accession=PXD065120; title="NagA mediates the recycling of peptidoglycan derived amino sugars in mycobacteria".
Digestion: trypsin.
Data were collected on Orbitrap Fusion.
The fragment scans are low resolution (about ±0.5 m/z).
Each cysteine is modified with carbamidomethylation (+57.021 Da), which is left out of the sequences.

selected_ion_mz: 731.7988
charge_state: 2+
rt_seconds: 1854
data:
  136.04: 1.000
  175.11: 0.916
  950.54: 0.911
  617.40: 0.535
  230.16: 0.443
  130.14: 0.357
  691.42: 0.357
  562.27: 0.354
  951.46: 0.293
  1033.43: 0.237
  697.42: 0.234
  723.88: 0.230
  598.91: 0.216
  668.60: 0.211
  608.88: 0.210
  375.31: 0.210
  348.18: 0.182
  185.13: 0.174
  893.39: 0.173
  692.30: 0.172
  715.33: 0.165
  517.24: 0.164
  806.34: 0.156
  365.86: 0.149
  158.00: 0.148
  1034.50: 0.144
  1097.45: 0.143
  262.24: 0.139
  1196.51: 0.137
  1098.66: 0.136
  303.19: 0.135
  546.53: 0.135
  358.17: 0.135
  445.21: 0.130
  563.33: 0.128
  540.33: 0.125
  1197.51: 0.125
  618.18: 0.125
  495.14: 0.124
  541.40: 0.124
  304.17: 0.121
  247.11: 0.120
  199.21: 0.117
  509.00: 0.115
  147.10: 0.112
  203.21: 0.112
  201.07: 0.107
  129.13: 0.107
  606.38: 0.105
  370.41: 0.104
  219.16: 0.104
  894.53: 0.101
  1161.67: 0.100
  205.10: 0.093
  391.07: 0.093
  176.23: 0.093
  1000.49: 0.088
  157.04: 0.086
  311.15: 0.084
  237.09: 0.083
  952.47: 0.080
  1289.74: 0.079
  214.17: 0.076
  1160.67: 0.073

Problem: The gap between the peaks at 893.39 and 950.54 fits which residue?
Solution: Gap: 57.15 | Match: glycine (G) | Residue mass: 57.02

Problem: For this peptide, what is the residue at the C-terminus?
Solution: Arginine (R)

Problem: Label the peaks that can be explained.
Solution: y2 at 262.24; y5 at 562.27; y6 at 691.42; y7 at 806.34; y8 at 893.39; y9 at 950.54; y10 at 1097.45; b2 at 203.21; y1-18 at 157.04; b2-18 at 185.13; b3-18 at 348.18; b4-18 at 495.14; y1 or a2 at 175.11; imm. Y at 136.04; y5 iso1 at 563.33; y6 iso1 at 692.30; y8 iso1 at 894.53; y9 iso1 at 951.46

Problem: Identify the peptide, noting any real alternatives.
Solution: TTYM(+15.99)GSDEGGWSR (confident)